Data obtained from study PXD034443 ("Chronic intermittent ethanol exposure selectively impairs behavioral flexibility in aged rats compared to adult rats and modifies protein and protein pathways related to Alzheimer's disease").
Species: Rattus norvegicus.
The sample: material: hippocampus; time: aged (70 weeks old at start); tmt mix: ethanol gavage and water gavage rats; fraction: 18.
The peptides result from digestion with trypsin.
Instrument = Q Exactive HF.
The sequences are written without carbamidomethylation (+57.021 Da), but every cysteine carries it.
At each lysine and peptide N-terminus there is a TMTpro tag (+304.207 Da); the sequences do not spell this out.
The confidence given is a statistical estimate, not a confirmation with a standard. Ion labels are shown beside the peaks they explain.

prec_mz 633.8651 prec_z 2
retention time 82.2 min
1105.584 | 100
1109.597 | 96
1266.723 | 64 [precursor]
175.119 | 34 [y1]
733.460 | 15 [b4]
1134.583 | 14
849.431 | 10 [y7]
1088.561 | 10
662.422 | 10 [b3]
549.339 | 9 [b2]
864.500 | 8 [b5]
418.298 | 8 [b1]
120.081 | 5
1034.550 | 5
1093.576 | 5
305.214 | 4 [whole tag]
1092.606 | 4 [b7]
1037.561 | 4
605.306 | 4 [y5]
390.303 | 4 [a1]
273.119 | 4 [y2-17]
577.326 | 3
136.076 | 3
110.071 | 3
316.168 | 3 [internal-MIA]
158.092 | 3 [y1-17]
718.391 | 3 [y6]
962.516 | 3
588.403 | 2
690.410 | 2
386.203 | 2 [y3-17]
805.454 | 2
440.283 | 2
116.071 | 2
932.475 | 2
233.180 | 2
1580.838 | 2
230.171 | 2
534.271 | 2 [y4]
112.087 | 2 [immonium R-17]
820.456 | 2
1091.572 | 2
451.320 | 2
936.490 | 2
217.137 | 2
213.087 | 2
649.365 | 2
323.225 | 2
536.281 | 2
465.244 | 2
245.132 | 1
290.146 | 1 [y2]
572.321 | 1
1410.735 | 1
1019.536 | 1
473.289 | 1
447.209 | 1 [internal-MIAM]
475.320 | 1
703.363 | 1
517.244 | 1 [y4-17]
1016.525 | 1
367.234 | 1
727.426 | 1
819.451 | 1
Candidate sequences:
1. IMIAMLDR	near certain
Modifications: only the fixed ones
Theoretical neutral mass: 1265.7160 Da
Mass error: -0.3 ppm
Cleavages seen: 7 of 7
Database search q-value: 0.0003
Protein's organism: Rattus norvegicus
Measured neutral mass: 1265.716 Da